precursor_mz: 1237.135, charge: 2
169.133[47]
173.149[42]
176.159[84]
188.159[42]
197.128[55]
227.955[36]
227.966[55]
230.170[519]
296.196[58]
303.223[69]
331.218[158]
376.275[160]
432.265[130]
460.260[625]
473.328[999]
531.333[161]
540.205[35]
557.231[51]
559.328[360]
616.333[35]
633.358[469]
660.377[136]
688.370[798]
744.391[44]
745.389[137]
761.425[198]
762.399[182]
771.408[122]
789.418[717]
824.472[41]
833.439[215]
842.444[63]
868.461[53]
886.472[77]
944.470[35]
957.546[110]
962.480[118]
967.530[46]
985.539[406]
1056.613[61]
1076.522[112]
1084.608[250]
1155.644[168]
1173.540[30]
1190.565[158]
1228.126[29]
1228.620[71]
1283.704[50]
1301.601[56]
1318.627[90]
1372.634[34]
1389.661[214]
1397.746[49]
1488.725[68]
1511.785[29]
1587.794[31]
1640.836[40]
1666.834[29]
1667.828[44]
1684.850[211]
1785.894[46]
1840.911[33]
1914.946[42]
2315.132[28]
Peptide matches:
- (tmt)-TEVETPVVAQNNEAEC(cam)PK(tmt) (0.99)
Mods: a TMT 6/10/11-plex tag on the N-terminus, carbamidomethylation on C16 and a TMT 6/10/11-plex tag on K18; Molecular formula: C99[13C]8H175N25[15N]2O37S; Matched intensity: 94%; Cleavages seen: 17 of 17; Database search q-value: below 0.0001; Protein's organism: Drosophila melanogaster
Assignments:
  169.133 internal PV-CO
  197.128 internal PV
  230.170 whole tag
  296.196 internal PVV
  303.223 a1
  331.218 b1
  376.275 y1
  432.265 a2
  460.260 b2
  473.328 y2
  531.333 a3
  559.328 b3
  616.333 y3-NH3
  633.358 y3
  660.377 a4
  688.370 b4
  744.391 y4-H2O
  761.425 a5
  762.399 y4
  771.408 b5-H2O
  789.418 b5
  833.439 y5
  868.461 b6-H2O
  886.472 b6
  944.470 y6-H2O
  957.546 a7
  962.480 y6
  967.530 b7-H2O
  985.539 b7
  1056.613 a8
  1076.522 y7
  1084.608 b8
  1155.644 b9
  1173.540 y8-NH3
  1190.565 y8
  1228.126 precursor-H2O^2+
  1228.620 precursor-NH3^2+
  1283.704 b10
  1301.601 y9-NH3
  1318.627 y9
  1372.634 y10-NH3
  1389.661 y10
  1397.746 b11
  1488.725 y11
  1511.785 b12
  1587.794 y12
  1640.836 b13
  1666.834 y13-H2O
  1667.828 y13-NH3
  1684.850 y13
  1785.894 y14
  1840.911 b15
  1914.946 y15

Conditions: Sample source (organism): Drosophila melanogaster. Experimental condition: material: embryos; time: 18-24 h after egg laying; extract: anti-HA immunoprecipitation; mixed conditions: BRWD3-HA IP and Oregon-R control IP, 3 replicates each. Proteolysis was carried out with trypsin. Measured on Orbitrap Fusion (HCD).